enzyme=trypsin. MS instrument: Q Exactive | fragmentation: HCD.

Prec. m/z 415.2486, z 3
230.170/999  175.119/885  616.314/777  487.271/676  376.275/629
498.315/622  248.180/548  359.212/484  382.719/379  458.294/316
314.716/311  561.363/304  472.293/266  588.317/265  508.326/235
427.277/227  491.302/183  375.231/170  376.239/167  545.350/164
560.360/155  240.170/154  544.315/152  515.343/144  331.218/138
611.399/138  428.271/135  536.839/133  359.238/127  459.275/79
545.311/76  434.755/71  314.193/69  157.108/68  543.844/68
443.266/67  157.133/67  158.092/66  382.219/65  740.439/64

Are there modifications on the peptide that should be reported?
Yes. Modification list: a TMT 6/10/11-plex tag on the N-terminus.

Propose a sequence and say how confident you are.
1. [+229.1629]-EQEIALRR (confidence 99%)

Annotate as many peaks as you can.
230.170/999 [cleaved tag]  175.119/885 [y1]  616.314/777 [b3]  487.271/676 [b2]  376.275/629 [?]
498.315/622 [y4-NH3]  248.180/548 [?]  359.212/484 [b1]  382.719/379 [?]  458.294/316 [?]
314.716/311 [y5^2+]  561.363/304 [?]  472.293/266 [?]  588.317/265 [a3]  508.326/235 [?]
427.277/227 [y3-NH3]  491.302/183 [?]  375.231/170 [?]  376.239/167 [?]  545.350/164 [?]
560.360/155 [?]  240.170/154 [?]  544.315/152 [?]  515.343/144 [y4]  331.218/138 [y2]
611.399/138 [y5-NH3]  428.271/135 [?]  536.839/133 [?]  359.238/127 [?]  459.275/79 [a2]
545.311/76 [?]  434.755/71 [y7-NH3^2+]  314.193/69 [y2-NH3]  157.108/68 [y1-H2O]  543.844/68 [?]
443.266/67 [y7^2+]  157.133/67 [?]  158.092/66 [y1-NH3]  382.219/65 [?]  740.439/64 [y6-NH3]

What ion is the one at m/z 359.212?
m/z 359.212 is assigned as b1, that is, the first residue (E), charge 1+.

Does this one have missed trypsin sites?
1 in total, after R7.